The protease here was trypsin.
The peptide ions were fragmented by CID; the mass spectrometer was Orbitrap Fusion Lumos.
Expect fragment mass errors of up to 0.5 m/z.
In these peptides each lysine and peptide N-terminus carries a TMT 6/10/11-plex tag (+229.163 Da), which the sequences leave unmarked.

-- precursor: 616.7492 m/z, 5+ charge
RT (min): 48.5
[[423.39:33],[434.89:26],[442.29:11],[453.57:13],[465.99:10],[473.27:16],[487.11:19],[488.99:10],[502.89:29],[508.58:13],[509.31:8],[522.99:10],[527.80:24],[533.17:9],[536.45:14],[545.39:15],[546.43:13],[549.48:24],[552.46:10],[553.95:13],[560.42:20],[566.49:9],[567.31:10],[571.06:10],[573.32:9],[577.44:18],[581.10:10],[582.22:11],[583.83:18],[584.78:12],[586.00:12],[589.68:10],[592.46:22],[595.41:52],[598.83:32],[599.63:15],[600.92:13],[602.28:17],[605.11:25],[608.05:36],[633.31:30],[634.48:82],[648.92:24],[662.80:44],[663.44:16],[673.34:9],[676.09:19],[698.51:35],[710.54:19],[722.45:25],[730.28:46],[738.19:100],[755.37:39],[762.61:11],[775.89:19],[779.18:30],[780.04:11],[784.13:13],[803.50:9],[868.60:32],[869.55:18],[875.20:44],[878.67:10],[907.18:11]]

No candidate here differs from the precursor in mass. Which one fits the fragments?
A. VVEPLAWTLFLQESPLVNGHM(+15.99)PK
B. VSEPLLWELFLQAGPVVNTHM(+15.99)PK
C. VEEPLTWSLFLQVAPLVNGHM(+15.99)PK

B fits best. How many b and y ions match? 5 for A, 21 for B and 4 for C.

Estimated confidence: 99%
Peak annotations:
473.27	y2
545.39	b3
595.41	y14^3
633.31	y15^3
634.48	y9^2
698.51	y11^2
738.19	y17^3
755.37	b5
762.61	y12^2
779.18	b11^2
868.60	b6
869.55	b6 isotope
878.67	b13^2
907.18	b14^2